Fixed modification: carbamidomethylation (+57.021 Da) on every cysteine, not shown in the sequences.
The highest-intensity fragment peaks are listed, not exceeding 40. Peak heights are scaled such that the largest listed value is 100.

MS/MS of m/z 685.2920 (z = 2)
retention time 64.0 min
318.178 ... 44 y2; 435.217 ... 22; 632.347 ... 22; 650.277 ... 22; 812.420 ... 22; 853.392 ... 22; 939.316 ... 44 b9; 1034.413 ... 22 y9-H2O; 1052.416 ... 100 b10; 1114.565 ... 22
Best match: YPGGDCSSDIWI (prob. 0.60)
Neutral mass: 1368.569 Da

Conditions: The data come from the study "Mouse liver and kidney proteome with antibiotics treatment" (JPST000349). The sample under study is from Mus musculus. Cleaved with trypsin. Data were collected on TripleTOF 5600.